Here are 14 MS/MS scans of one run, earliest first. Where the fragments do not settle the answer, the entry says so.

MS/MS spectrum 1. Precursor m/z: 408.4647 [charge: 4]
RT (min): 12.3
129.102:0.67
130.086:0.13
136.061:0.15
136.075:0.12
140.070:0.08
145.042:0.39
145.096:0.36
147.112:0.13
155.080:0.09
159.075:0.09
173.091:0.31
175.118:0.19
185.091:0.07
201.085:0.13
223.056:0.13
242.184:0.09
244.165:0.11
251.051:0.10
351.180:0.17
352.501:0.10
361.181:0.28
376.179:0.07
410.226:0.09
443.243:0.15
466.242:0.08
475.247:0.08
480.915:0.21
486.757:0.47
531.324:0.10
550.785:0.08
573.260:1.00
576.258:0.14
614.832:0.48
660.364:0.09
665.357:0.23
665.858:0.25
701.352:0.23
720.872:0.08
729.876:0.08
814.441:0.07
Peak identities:
* 147.11 = y1
* 531.32 = y4
* 660.36 = y5
* 614.83 = y10 2+
* 410.23 = y10 3+
* 665.36 = y11 2+
* 729.88 = y12 2+
* 173.09 = b2
* 129.10 = y1-H2O
* 130.09 = y1-NH3
* 720.87 = y12-H2O 2+
* 155.08 = b2-H2O
* 145.10 = a2
* 665.86 = y11 2+ isotope
Putative peptide: TAETPRVSEEERVK
Conf.: probable, 90%
Precursor error: -1.5 ppm

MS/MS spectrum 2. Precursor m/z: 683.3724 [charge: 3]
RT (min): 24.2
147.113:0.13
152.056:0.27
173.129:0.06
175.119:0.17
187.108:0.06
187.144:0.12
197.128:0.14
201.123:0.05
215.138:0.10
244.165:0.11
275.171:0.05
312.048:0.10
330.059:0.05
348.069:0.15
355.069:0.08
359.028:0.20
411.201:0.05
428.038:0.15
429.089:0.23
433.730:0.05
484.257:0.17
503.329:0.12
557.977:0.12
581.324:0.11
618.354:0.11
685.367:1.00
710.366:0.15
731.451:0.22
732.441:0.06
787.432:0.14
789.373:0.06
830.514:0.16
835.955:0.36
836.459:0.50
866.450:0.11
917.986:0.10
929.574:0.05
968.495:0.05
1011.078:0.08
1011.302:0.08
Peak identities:
* 147.11 = y1
* 503.33 = y4
* 618.35 = y5
* 731.45 = y6
* 830.51 = y7
* 929.57 = y8
* 787.43 = y14 2+
* 835.96 = y15 2+
* 215.14 = b2
* 197.13 = b2-H2O
* 187.14 = a2
* 836.46 = y15 2+ isotope
Putative peptide: LTYPTTDQAQVVLDVTRK
Conf.: confident, 99%
Precursor error: +0.2 ppm

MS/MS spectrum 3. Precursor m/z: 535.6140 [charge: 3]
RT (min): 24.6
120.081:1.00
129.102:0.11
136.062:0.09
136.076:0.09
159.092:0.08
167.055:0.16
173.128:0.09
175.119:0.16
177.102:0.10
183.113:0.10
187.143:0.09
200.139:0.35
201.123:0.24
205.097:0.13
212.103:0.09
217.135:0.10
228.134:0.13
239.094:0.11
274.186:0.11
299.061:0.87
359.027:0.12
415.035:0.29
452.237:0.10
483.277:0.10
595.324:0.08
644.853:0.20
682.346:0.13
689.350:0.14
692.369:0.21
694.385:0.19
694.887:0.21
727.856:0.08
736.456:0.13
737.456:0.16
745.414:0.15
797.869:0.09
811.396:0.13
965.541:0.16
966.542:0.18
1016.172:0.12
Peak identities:
* 682.35 = y5
* 811.40 = y6
* 689.35 = y12 2+
* 228.13 = b2
* 129.10 = y1-H2O
* 200.14 = a2
* 136.08 = immonium Y
Putative peptide: NLGPADLLEYDRTK
Conf.: possible, 60%
Other possibilities: something unlisted (possible, 40%)

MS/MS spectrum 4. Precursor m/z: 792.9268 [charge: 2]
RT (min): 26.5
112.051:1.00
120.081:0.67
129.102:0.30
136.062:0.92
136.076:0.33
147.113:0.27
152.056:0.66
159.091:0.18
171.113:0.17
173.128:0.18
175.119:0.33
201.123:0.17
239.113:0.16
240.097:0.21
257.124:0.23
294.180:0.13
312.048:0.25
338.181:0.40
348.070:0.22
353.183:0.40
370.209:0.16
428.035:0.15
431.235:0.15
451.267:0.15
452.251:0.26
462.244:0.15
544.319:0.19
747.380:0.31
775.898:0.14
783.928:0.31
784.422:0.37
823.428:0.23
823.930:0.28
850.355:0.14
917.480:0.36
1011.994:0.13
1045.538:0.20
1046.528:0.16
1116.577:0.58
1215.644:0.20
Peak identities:
* 175.12 = y1
* 462.24 = y3
* 747.38 = y6
* 917.48 = y8
* 1045.54 = y9
* 1116.58 = y10
* 1215.64 = y11
* 257.12 = b2
* 370.21 = b3
* 239.11 = b2-H2O
* 240.10 = b2-NH3
* 353.18 = b3-NH3
* 451.27 = b4-H2O
* 452.25 = b4-NH3
* 783.93 = precursor-H2O 2+
* 784.42 = precursor-NH3 2+
* 159.09 = immonium W
Putative peptide: QQLVAQGIGLDTWR
Conf.: confident, 99%
Precursor error: -1.9 ppm

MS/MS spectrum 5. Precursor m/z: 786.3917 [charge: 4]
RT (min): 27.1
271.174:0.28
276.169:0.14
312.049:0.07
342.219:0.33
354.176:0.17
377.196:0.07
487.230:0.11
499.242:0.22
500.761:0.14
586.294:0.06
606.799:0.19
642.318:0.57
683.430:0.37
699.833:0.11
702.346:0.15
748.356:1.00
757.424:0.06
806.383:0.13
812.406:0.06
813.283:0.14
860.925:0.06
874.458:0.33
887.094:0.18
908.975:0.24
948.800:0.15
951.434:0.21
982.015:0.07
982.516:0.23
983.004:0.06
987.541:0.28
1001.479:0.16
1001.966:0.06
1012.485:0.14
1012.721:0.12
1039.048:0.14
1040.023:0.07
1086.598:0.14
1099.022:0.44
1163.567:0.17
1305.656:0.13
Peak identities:
* 683.43 = y6
* 342.22 = y6 2+
* 500.76 = y9 2+
* 606.80 = y11 2+
* 642.32 = y12 2+
* 699.83 = y13 2+
* 748.36 = y14 2+
* 499.24 = y14 3+
* 951.43 = y18 2+
* 1099.02 = y21 2+
* 948.80 = y27 3+
* 276.17 = int FK
Putative peptide: AGGLSVDAFKPVVSGFDPDAPDDSDPARLAR
Conf.: probable, 90%
Precursor error: +0.3 ppm

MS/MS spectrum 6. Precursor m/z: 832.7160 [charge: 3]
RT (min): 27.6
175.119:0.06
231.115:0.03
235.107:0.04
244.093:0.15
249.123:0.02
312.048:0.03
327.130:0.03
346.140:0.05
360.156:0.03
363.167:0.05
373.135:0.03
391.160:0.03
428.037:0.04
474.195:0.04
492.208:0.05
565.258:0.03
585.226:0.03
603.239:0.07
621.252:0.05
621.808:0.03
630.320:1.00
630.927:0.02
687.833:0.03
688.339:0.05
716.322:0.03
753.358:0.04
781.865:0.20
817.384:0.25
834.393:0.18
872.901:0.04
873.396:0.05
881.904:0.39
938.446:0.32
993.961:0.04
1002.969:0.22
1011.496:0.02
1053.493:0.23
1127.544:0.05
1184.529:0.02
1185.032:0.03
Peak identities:
* 175.12 = y1
* 565.26 = y4
* 630.32 = y10 2+
* 687.83 = y11 2+
* 753.36 = y12 2+
* 781.87 = y13 2+
* 817.38 = y14 2+
* 881.90 = y15 2+
* 938.45 = y16 2+
* 1002.97 = y17 2+
* 1053.49 = y18 2+
* 1184.53 = y20 2+
* 244.09 = b3
* 391.16 = b4
* 492.21 = b5
* 621.25 = b6
* 621.81 = y10-NH3 2+
* 872.90 = y15-H2O 2+
* 873.40 = y15-NH3 2+
* 993.96 = y17-H2O 2+
* 474.20 = b5-H2O
* 603.24 = b6-H2O
* 716.32 = b7-H2O
* 363.17 = a4
* 231.12 = int FT-H2O
* 249.12 = int FT
* 1185.03 = y20 2+ isotope
Putative peptide: GADFTEIEAGMDPALRQEMMQR
Conf.: confident, 99%
Precursor error: +0.7 ppm

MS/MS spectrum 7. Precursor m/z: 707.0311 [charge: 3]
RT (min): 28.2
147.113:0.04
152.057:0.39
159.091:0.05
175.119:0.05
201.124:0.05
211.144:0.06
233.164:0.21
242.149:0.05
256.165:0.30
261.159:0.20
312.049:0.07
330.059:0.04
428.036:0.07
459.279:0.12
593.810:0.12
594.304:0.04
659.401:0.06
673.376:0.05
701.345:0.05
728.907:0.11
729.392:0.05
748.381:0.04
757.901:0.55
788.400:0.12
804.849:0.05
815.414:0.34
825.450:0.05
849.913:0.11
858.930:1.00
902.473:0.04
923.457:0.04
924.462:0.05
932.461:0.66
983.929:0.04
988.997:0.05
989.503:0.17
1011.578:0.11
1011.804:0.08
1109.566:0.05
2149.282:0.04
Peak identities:
* 175.12 = y1
* 459.28 = y3
* 673.38 = y5
* 788.40 = y6
* 593.81 = y10 2+
* 757.90 = y14 2+
* 815.41 = y15 2+
* 858.93 = y16 2+
* 932.46 = y17 2+
* 989.00 = y18 2+
* 256.17 = b3
* 849.91 = y16-H2O 2+
* 923.46 = y17-H2O 2+
* 233.16 = int LF-CO
* 242.15 = int AGL
* 261.16 = int LF
Putative peptide: AALFSDVGTAGLLDDVDRQR
Conf.: confident, 99%
Precursor error: +0.4 ppm

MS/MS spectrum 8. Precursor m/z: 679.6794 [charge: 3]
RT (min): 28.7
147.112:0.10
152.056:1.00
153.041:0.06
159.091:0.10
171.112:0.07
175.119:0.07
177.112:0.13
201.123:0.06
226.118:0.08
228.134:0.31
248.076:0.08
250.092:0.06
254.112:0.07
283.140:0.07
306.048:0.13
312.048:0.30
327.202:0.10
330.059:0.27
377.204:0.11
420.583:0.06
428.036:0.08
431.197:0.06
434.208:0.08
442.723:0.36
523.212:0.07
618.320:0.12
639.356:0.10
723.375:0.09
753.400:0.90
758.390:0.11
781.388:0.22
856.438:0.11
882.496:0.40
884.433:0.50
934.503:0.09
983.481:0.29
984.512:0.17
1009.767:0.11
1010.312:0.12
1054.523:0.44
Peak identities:
* 147.11 = y1
* 618.32 = y5
* 781.39 = y6
* 983.48 = y8
* 1054.52 = y9
* 639.36 = b7
* 753.40 = b8
* 377.20 = b8 2+
* 884.43 = b9
* 442.72 = b9 2+
* 434.21 = b9-NH3 2+
* 171.11 = int AV
* 283.14 = int PAN
* 159.09 = immonium W
Putative peptide: GRAVSPANMVATTYGDWLK
Conf.: probable, 90%
Precursor error: +0.7 ppm

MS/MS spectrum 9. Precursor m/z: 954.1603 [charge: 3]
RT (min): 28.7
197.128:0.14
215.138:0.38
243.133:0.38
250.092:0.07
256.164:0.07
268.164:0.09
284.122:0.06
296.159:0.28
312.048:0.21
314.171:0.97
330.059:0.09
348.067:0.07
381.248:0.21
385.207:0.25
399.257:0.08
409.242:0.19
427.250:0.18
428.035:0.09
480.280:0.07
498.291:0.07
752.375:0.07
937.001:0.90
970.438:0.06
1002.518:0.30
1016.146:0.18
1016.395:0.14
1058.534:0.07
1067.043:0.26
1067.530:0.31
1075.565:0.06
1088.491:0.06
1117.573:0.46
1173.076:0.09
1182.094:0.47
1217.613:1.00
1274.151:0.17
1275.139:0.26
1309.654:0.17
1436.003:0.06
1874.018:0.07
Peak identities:
* 1075.57 = y9
* 937.00 = y17 2+
* 1002.52 = y18 2+
* 1067.04 = y19 2+
* 1117.57 = y20 2+
* 1182.09 = y21 2+
* 1217.61 = y22 2+
* 1274.15 = y23 2+
* 1309.65 = y24 2+
* 243.13 = b2
* 314.17 = b3
* 427.25 = b4
* 498.29 = b5
* 1058.53 = y9-NH3
* 1173.08 = y21-H2O 2+
* 296.16 = b3-H2O
* 409.24 = b4-H2O
* 480.28 = b5-H2O
* 970.44 = b9-H2O
* 215.14 = a2
* 399.26 = a4
* 256.16 = int AIA
* 268.16 = int PGL
* 385.21 = int AIAE
Putative peptide: EIAIAETEMPGLMATRAEYGPQQILK
Conf.: probable, 90%
Precursor error: +2.8 ppm

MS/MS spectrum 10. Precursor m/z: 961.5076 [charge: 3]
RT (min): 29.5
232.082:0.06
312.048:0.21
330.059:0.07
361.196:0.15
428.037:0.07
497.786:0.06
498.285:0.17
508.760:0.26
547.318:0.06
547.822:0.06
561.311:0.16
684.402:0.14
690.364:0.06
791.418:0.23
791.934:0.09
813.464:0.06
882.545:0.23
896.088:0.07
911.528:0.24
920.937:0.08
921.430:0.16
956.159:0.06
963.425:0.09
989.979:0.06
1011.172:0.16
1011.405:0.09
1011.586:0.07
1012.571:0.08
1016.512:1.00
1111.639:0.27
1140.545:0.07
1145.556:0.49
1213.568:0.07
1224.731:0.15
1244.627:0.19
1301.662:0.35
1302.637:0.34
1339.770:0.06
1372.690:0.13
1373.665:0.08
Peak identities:
* 361.20 = y2
* 561.31 = y4
* 690.36 = y5
* 791.42 = y6
* 1016.51 = y8
* 508.76 = y8 2+
* 1145.56 = y9
* 1244.63 = y10
* 1301.66 = y11
* 1372.69 = y12
* 684.40 = b6
* 911.53 = b9
* 1012.57 = b10
* 1111.64 = b11
* 1224.73 = b12
* 1339.77 = b13
* 497.79 = b10-H2O 2+
* 498.29 = b10-NH3 2+
* 547.32 = b11-H2O 2+
* 547.82 = b11-NH3 2+
Putative peptide: SLRVLDGAVTVLDGNAGVEPQTETVWR
Conf.: confident, 99%
Precursor error: +2.6 ppm

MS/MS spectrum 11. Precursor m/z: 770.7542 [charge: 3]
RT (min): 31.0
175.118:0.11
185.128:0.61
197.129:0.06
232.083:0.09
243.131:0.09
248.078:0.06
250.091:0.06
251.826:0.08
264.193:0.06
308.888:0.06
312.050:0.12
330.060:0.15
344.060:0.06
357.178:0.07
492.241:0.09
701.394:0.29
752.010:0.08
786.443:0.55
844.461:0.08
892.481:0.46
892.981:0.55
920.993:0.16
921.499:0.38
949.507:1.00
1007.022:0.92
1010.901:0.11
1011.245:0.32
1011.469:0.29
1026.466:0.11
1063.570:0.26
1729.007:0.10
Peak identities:
* 175.12 = y1
* 701.39 = y12 2+
* 786.44 = y14 2+
* 892.48 = y16 2+
* 920.99 = y17 2+
* 949.51 = y18 2+
* 1007.02 = y19 2+
* 1063.57 = y20 2+
* 185.13 = b2
* 243.13 = int EL
* 357.18 = int ALDG
* 892.98 = y16 2+ isotope
Putative peptide: LALDGGPDGLAAYRELAPEILR
Conf.: probable, 90%
Precursor error: +1.2 ppm

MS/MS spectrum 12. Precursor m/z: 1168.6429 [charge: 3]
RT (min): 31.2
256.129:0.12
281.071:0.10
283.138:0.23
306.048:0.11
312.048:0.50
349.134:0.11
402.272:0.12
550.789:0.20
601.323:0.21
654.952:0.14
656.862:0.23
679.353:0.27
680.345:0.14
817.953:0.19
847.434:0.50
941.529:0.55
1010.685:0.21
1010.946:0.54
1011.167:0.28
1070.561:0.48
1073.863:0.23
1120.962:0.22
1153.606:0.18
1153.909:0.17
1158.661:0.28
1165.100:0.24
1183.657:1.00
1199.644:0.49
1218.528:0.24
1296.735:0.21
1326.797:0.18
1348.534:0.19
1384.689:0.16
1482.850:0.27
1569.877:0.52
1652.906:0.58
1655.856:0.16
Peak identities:
* 402.27 = y4
* 941.53 = y9
* 1070.56 = y10
* 1183.66 = y11
* 1296.74 = y12
* 1652.91 = y16
* 679.35 = b6
* 847.43 = b8
* 550.79 = b11 2+
* 1199.64 = b12
* 656.86 = b13 2+
* 1482.85 = b15
* 1569.88 = b16
* 817.95 = y16-H2O 2+
* 256.13 = int ASP
* 283.14 = int PAN
Putative peptide: HLADLEPAPVGVIVASPANPTGTIIEPAELEAIAK
Conf.: probable, 90%
Precursor error: +4.2 ppm

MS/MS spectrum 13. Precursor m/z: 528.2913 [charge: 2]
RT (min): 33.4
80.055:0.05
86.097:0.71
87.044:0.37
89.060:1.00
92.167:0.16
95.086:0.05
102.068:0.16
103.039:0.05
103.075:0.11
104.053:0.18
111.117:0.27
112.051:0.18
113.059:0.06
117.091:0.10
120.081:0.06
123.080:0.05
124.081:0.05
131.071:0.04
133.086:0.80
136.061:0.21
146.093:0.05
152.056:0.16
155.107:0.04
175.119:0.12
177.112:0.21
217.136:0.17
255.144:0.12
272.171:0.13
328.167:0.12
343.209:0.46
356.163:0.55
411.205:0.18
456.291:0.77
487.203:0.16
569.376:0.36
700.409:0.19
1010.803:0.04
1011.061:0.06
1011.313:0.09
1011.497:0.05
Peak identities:
* 175.12 = y1
* 272.17 = y2
* 343.21 = y3
* 456.29 = y4
* 569.38 = y5
* 700.41 = y6
* 356.16 = b3
* 487.20 = b4
* 255.14 = y2-NH3
* 328.17 = a3
* 86.10 = immonium L/I
* 104.05 = immonium M
Putative peptide: (pyro)-QMIMILAPR
Conf.: confident, 99%
Precursor error: +1.2 ppm

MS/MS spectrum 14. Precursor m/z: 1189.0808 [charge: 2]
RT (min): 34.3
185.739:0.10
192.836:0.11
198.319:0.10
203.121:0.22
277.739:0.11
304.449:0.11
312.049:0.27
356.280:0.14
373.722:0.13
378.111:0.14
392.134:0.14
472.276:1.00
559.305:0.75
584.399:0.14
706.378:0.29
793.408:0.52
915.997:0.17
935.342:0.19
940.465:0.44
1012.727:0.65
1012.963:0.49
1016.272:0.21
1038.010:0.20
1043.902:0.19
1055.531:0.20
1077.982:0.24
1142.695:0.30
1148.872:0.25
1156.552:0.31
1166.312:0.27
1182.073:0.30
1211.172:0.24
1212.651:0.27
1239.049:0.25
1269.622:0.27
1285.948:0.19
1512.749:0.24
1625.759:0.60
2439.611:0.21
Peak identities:
* 472.28 = y4
* 559.31 = y5
* 706.38 = y6
* 793.41 = y7
* 940.47 = y8
* 1156.55 = y10
* 1269.62 = y11
* 1625.76 = y14
* 203.12 = a2
Putative peptide: MVGGFFLNNQLTDFSFSPVEK
Conf.: probable, 90%
Precursor error: +0.4 ppm

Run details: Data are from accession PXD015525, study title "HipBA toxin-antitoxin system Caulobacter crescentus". The material is from Caulobacter vibrioides NA1000. Experimental condition: strain: NA1000; material: cells; genotype: wild type; time: exponential phase; medium: PYE; extract: SCX fraction, IMAC phosphopeptide enrichment. The enzyme used for digestion was trypsin. MS/MS on Q Exactive, fragmentation by HCD.